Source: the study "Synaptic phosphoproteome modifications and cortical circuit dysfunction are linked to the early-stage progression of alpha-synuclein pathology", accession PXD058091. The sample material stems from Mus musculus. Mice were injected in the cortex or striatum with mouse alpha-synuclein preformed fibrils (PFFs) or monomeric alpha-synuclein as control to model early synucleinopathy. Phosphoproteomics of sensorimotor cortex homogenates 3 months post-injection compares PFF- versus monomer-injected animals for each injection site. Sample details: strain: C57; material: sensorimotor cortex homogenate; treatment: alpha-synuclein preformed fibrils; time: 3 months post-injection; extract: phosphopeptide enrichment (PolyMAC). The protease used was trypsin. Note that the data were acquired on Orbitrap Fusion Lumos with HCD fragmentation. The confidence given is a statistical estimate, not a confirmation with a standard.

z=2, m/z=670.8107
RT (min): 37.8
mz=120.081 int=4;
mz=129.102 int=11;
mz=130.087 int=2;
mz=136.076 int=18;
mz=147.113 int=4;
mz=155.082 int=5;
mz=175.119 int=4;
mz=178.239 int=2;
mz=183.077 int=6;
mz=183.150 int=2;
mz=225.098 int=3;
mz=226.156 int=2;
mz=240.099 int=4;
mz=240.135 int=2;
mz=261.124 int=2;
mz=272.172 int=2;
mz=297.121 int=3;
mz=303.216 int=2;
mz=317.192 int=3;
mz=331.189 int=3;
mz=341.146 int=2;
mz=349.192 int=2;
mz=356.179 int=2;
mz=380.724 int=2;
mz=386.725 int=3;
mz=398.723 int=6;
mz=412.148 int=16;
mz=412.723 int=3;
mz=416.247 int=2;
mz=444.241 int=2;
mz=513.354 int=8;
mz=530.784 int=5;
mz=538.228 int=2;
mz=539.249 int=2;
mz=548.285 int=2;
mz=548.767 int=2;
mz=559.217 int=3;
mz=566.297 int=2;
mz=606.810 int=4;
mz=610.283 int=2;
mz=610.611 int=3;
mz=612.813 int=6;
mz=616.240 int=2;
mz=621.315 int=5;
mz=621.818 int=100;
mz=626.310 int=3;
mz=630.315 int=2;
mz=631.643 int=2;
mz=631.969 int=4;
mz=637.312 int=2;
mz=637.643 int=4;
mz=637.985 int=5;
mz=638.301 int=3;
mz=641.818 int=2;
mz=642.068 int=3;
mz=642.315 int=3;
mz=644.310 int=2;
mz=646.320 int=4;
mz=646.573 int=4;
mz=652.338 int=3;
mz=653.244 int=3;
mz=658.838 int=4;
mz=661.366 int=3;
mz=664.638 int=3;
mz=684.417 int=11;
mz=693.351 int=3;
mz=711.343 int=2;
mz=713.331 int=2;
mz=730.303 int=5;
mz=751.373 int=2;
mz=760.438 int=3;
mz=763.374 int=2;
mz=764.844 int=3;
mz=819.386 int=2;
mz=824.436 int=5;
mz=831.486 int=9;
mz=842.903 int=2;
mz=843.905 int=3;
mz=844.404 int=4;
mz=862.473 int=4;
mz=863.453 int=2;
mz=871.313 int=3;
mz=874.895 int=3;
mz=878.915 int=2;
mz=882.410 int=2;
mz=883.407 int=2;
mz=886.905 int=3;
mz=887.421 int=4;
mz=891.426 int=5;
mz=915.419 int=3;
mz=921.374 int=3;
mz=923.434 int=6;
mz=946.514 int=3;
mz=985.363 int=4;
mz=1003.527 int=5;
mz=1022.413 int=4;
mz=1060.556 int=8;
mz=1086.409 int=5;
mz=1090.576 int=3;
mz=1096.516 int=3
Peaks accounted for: y1 +K (147.113), y2 +R (303.216), y4 +PL (513.354), y6 +GN (684.417), y7 +F (831.486), y7^2 (416.247), y8 +D (946.514), y9 +G (1003.527), y10 +G (1060.556), y10^2 (530.784), y11^2 +A (566.297), y1-H2O (129.102), y1-NH3 (130.087), b2-H3PO4 (183.077), b3-H3PO4 (240.099), b4-H3PO4 (297.121), b5-H3PO4 (412.148), b6-H3PO4 (559.217), b7-H3PO4 (616.240), b11-H3PO4 (1096.516), b11-H3PO4^2 (548.767), p-H3PO4^2 (621.818), imm. F (120.081)
Top candidate: [+42.0106]-S[+79.9663]AGGDFGNPLRK (high, 99%)
Mods: acetylation on the N-terminus and phosphorylation on S1
Chemical formula: C54H86N17O21P
Matched intensity: 47%
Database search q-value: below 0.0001
Observed mass: 1339.607 Da
Residues the ladder does not order: G7-N8, P9-L10